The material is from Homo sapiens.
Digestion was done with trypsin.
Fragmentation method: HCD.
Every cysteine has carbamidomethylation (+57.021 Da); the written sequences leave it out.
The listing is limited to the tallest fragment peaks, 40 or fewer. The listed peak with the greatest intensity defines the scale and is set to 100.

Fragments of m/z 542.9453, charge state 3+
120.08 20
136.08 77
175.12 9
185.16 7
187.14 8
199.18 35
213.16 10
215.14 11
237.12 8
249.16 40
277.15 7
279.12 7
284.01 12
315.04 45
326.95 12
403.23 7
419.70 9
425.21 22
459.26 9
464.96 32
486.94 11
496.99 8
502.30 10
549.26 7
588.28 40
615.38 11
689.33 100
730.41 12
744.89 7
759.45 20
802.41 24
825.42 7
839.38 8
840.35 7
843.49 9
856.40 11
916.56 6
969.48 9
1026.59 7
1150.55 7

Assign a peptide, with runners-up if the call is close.
YLSLYNALTYYSR
Match confidence: 99%
Alternative assignments: n/a

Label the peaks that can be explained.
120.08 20 ?
136.08 77 imm Y
175.12 9 y1
185.16 7 ?
187.14 8 int(LT-CO)
199.18 35 ?
213.16 10 ?
215.14 11 int(LT)
237.12 8 ?
249.16 40 a2
277.15 7 b2
279.12 7 ?
284.01 12 ?
315.04 45 ?
326.95 12 ?
403.23 7 ?
419.70 9 ?
425.21 22 y3
459.26 9 b4-H2O
464.96 32 ?
486.94 11 ?
496.99 8 ?
502.30 10 ?
549.26 7 ?
588.28 40 y4
615.38 11 ?
689.33 100 y5
730.41 12 ?
744.89 7 ?
759.45 20 ?
802.41 24 y6
825.42 7 b7
839.38 8 ?
840.35 7 ?
843.49 9 ?
856.40 11 ?
916.56 6 ?
969.48 9 y8-H2O
1026.59 7 ?
1150.55 7 y9